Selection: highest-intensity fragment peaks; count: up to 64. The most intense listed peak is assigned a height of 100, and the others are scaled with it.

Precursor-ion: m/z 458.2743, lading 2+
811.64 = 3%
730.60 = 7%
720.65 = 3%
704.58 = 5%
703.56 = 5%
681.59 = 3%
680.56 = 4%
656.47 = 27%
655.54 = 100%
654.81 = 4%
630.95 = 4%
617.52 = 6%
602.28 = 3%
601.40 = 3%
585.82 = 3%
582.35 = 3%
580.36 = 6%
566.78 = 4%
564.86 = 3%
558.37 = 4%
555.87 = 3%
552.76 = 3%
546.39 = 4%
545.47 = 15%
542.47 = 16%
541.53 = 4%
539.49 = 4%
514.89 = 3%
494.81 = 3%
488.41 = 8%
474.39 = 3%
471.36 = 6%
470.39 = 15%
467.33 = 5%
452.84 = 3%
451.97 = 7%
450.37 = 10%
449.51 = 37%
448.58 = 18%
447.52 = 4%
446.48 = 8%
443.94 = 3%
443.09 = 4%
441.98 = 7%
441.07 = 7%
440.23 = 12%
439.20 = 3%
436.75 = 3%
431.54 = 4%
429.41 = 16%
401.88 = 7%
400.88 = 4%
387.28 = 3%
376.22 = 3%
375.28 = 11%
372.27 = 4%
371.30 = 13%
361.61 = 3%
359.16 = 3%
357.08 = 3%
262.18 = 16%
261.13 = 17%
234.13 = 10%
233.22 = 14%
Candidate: LFGGAVPVR
Confidence in the match: very likely
Modifications: none | Chemical formula: C43H70N12O10 | Precursor error: +0.3 ppm | Backbone bonds with an ion: 4 of 8 | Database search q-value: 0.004 | Observed mass: 914.534 Da | Order taken from the database: L1-F2, P7-R9
Peaks accounted for:
233.22: a2+
261.13: b2+
371.30: y3+
372.27: y3+ 13C
375.28: b4+
376.22: b4+ 13C
446.48: b5+
449.51: parent-H2O++
470.39: y4+
471.36: y4+ 13C
541.53: y5+
545.47: b6+
546.39: b6+ 13C
655.54: y7+
656.47: y7+ 13C

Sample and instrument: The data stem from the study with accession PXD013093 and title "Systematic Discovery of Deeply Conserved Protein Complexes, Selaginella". Derived from Selaginella moellendorffii. Experimental condition: run type: fraction series; material: green tissue; extract: native protein extract, size exclusion chromatography; fraction: SEC fraction 30. The protein sample was treated with trypsin for digestion. Instrument for these spectra: Orbitrap Fusion Lumos. Fragments were measured at unit resolution, so match them within 0.5 m/z.